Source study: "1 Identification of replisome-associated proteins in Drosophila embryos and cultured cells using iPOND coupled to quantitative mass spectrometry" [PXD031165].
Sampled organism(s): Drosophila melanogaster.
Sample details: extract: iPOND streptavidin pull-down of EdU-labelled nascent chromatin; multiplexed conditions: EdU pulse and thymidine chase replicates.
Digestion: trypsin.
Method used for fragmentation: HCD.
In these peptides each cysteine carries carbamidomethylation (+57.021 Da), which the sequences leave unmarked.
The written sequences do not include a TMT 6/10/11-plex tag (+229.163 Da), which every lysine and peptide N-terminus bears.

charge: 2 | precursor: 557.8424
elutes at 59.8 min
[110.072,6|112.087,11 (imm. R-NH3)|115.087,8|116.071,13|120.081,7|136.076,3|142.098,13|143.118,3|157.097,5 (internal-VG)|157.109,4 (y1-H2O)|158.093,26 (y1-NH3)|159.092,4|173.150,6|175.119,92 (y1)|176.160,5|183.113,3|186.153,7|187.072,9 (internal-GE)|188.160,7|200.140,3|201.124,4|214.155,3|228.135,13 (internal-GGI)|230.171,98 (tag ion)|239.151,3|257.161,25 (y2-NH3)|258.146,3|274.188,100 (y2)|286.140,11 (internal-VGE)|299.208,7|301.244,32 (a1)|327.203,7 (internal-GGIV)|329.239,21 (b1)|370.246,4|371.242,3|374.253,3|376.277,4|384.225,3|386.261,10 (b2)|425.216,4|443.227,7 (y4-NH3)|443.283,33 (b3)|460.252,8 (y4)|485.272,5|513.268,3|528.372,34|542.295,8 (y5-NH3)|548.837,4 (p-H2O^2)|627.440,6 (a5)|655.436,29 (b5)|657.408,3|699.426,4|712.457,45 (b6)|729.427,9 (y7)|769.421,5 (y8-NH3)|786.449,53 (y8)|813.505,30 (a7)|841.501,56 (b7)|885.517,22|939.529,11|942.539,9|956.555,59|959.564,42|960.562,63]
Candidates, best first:
  VGGIVGEVR (prob. 0.99)
Mods: only the fixed ones | Error: -0.6 ppm | Bonds covered: 7 of 8 | Protein: DNA topoisomerase 3-alpha (Top3alpha, Q9NG98) | Protein's organism: Drosophila melanogaster | Measured neutral mass: 1113.670 Da